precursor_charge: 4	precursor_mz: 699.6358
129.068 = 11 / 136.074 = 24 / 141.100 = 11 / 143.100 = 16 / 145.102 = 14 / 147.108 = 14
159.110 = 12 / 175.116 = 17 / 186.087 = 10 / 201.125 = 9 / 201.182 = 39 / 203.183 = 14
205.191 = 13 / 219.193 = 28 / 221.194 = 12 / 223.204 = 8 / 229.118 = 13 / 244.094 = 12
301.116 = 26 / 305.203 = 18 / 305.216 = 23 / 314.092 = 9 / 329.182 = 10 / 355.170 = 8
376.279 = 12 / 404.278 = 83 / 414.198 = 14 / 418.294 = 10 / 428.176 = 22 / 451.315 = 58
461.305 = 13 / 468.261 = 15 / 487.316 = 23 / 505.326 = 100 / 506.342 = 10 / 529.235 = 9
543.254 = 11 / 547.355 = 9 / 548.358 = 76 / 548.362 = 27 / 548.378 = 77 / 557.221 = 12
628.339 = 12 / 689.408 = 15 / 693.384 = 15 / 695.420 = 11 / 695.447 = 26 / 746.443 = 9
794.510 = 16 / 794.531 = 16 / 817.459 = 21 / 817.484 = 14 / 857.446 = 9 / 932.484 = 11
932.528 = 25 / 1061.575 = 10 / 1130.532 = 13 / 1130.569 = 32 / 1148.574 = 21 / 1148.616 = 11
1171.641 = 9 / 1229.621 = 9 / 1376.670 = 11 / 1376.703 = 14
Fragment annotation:
mz,ion
451.315,y1 +K(itraq8)
548.378,y2 +P
695.447,y3 +F
794.510,y4 +V
932.528,y15²⁺
404.278,b1 +(itraq8)-V
505.326,b2 +T
689.408,b4 +PS
746.443,b5 +G
817.484,b6 +A
932.484,b7 +D
1148.574,b9 +ES
1376.670,b11 +VE
487.316,b2-H2O
1130.569,b9-H2O
1229.621,b10-H2O
376.279,a1
186.087,GAG internal
201.125,VE-CO internal
229.118,VE internal
244.094,GAD internal
301.116,GAGD internal
428.176,PSGAD internal
557.221,PSGADE internal
Peptide: (itraq8)-VTPSGADESVEIGAGDLVVFPK(itraq8)
Assignment confidence: 99%
Mods: an iTRAQ 8-plex tag on the N-terminus and an iTRAQ 8-plex tag on K22 | Formula: C111[13C]14H203N29[15N]2O40 | Bonds covered: 12 of 21 | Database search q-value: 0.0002 | Order not shown by the fragments: P3-S4, E8-S9, V10-E11, I12-V18

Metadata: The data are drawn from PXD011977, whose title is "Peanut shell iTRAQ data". Sample source (organism): Arachis hypogaea. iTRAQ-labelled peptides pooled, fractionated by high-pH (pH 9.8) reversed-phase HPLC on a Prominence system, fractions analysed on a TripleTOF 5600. The proteins underwent trypsin digestion. Spectra from TripleTOF 5600.